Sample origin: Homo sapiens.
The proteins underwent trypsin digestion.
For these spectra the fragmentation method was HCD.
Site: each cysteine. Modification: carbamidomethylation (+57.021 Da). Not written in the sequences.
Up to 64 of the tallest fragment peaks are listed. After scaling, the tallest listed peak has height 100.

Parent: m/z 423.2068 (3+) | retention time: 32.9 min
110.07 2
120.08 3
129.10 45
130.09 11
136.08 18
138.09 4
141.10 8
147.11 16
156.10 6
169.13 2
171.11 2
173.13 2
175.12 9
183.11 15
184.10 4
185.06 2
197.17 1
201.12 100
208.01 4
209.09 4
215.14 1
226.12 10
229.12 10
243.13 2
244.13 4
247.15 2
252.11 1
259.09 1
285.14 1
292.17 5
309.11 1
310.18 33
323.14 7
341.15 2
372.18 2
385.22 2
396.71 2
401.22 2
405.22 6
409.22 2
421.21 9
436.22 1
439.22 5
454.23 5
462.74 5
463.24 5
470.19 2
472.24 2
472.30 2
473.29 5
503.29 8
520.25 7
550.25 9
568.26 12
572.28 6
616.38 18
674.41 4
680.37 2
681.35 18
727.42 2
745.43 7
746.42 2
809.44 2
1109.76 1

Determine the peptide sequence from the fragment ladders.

The precursor's neutral mass is 1266.599 Da, given m/z 423.2068 and charge 3+.

Take water plus a proton (19.018) as the start and read the y series from the C-terminus:
y1 147.11: +128.09 = K
y2 310.18: +163.07 = Y
y3 439.22: +129.04 = E
y4 568.26: +129.04 = tentatively E
y5 681.35: +113.09 = L/I
y6 809.44: +128.09 = K
Difference between MH+ and the last y ion: 458.17 = a stretch that the mass alone does not identify

These singly charged ions give only part of the sequence: [458.17]KL[129.04]EYK. L stands for leucine or isoleucine, which have the same mass.

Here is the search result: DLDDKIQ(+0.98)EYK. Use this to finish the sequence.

DLDD accounts for the 458.17 gap (calc. 458.165).
Q(+0.98) accounts for the 129.04 gap (calc. 129.043).
The peptide's calculated mass is 1266.598 Da.

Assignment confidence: near certain
Marked peaks:
y1 147.11
y2 310.18
y3 439.22
y4 568.26
y5 681.35
y6 809.44
y6 2+ 405.22
y7 2+ 462.74
y8 2+ 520.25
b2 229.12
y1-H2O 129.10
y1-NH3 130.09
y2-H2O 292.17
y3-H2O 421.21
y4-H2O 550.25
y6-NH3 2+ 396.71
y7-NH3 2+ 454.23
b5-H2O 2+ 285.14
a2 201.12
int. IQ(+0.98)-CO 215.14
int. IQ(+0.98) 243.13
int. DK 244.13
int. Q(+0.98)E 259.09
int. IQ(+0.98)E 372.18
imm. Y 136.08
y7 2+ M+1 463.24